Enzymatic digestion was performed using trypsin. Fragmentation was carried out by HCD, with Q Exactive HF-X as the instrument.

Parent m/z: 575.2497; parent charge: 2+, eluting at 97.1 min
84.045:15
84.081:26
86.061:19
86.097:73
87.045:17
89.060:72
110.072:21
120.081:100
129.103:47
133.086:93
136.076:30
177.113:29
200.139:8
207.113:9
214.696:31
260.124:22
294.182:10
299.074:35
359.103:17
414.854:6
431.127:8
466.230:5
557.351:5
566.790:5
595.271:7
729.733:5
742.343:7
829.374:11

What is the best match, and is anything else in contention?
(ac)-MFSFEGDFK
Assignment confidence: confident, 99%

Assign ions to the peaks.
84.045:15 immonium E-H2O
84.081:26 immonium K-NH3
86.061:19 unknown
86.097:73 unknown
87.045:17 unknown
89.060:72 unknown
110.072:21 unknown
120.081:100 immonium F
129.103:47 y1-H2O
133.086:93 unknown
136.076:30 unknown
177.113:29 unknown
200.139:8 unknown
207.113:9 unknown
214.696:31 unknown
260.124:22 unknown
294.182:10 y2
299.074:35 unknown
359.103:17 unknown
414.854:6 unknown
431.127:8 unknown
466.230:5 y4
557.351:5 unknown
566.790:5 unknown
595.271:7 y5
729.733:5 unknown
742.343:7 y6
829.374:11 y7

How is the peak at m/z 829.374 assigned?
m/z 829.374: y7, the last 7 residues (SFEGDFK), charge 1+.